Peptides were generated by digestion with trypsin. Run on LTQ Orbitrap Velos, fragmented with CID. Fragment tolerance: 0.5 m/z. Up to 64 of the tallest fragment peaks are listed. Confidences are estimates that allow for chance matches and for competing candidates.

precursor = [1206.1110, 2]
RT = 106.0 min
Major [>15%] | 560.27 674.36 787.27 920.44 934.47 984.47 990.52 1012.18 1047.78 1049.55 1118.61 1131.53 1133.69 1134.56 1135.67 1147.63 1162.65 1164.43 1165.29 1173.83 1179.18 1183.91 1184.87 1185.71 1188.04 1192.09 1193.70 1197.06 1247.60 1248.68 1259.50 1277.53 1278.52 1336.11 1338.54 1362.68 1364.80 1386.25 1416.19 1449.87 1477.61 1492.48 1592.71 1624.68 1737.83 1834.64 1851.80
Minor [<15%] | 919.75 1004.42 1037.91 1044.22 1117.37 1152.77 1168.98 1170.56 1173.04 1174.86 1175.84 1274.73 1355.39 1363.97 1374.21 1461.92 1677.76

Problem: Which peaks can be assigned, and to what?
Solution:
674.36 y_6+
787.27 y_7+ +L
934.47 y_8+ +F
1134.56 y_10+ +SL
1247.60 y_11+ +L
1362.68 y_12+ +D
1592.71 y_14+ +TE
1851.80 y_16+ +QM
560.27 b_3+ +[TMT6plex]-SQD
920.44 b_6+ +QMT
1049.55 b_7+ +E
1164.43 b_8+ +D
1277.53 b_9+ +L
1477.61 b_11+ +SL
1624.68 b_12+ +F
1737.83 b_13+ +L
1259.50 b_9-H2O+
1197.06 precursor-H2O++
1135.67 y_10+ M+1
1165.29 b_8+ M+1
1248.68 y_11+ M+1
1278.52 b_9+ M+1

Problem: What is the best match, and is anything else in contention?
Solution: [TMT6plex]-SQDQMTEDLSLFLGNNTIR
Probability: 99%

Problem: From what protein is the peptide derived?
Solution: Zinc finger CCCH domain-containing protein 14 (Zc3h14, Q8BJ05), residues 43 to 61.

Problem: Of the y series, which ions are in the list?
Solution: y6, y7, y8, y10, y11, y12, y14 and y16.

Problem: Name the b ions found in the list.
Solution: b3, b6, b7, b8, b9, b11, b12 and b13.

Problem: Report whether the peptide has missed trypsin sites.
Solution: No site was missed.